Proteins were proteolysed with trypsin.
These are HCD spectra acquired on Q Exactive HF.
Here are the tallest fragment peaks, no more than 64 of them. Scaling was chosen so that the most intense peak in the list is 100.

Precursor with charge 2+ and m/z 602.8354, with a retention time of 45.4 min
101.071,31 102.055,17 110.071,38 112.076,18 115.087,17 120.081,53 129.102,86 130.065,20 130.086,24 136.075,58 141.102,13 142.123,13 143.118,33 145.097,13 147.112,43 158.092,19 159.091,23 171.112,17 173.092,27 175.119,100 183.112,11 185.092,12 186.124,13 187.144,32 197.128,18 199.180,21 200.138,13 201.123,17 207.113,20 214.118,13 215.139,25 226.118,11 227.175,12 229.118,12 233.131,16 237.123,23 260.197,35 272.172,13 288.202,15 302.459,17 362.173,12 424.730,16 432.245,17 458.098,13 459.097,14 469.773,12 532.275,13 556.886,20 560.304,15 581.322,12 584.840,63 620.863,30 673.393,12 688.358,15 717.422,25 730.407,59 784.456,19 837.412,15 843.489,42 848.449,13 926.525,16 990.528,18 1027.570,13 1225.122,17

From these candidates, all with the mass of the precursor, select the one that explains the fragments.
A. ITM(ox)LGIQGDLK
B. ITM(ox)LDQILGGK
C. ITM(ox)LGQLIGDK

Option A. Tally of matched b and y ions: 11 for A, 6 for B and 9 for C.

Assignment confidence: 99%
Peak annotations: y1 at 147.112; y2 at 260.197; y4 at 432.245; y5 at 560.304; y6 at 673.393; y7 at 730.407; y8 at 843.489; y9 at 990.528; b2 at 215.139; b3 at 362.173; b5 at 532.275; y1-H2O at 129.102; y1-NH3 at 130.086; y9-CH4SO at 926.525; y10-CH4SO at 1027.570; b2-H2O at 197.128; a2 at 187.144; Q immonium at 101.071